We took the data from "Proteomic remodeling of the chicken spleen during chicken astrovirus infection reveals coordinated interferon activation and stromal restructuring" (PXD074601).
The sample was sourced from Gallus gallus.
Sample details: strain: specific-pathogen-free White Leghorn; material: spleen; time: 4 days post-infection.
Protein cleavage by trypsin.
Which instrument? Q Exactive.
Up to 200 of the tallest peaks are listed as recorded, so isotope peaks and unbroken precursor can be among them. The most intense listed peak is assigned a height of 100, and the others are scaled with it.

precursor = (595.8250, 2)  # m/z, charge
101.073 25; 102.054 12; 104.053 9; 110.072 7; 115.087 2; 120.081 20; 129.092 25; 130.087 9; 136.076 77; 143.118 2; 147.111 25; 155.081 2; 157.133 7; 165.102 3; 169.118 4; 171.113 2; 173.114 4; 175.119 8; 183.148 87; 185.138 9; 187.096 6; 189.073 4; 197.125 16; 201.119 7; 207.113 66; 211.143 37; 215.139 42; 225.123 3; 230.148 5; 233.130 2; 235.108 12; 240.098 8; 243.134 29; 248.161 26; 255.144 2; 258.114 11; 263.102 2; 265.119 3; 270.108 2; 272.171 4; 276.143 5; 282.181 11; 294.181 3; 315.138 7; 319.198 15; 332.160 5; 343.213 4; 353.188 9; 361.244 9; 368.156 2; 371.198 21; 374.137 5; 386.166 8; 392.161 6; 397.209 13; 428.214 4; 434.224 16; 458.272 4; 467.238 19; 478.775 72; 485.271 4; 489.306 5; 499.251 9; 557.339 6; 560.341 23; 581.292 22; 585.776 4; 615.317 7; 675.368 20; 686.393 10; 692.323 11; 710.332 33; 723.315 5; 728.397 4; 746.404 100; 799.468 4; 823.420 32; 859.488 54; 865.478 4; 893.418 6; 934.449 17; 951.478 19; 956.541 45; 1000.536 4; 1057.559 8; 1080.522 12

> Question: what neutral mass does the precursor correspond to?
By the relation M = (m/z − 1.00728) × 2, M is 1189.635 Da.

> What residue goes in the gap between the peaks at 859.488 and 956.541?
The difference is 97.053, which corresponds to proline (P), residue mass 97.053.

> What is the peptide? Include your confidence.
AYPLADAQLTK (prob. 99%)

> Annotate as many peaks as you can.
746.404	y7
183.148	PL-CO internal
136.076	imm Y
478.775	y9^2
207.113	a2
859.488	y8
956.541	y9
215.139	LT internal
211.143	PL internal
248.161	y2
147.111	y1
560.341	y5
675.368	y6
397.209	PLAD internal
235.108	b2
282.181	PLA internal
361.244	y3
130.087	y1-NH3
386.166	ADAQ internal
230.148	y2-H2O
332.160	b3
489.306	y4
428.214	DAQL internal
728.397	y7-H2O

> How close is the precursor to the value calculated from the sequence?
Expected m/z 595.8244; deviation +1.0 ppm.

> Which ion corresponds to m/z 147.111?
Peak m/z 147.111 -> y1: the last residue (K), charge 1+.

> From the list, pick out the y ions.
y1, y2, y3, y4, y5, y6, y7, y8 and y9.

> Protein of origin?
H/ACA ribonucleoprotein complex subunit 2 (A0A8V0Y1R2), residues 10 to 20.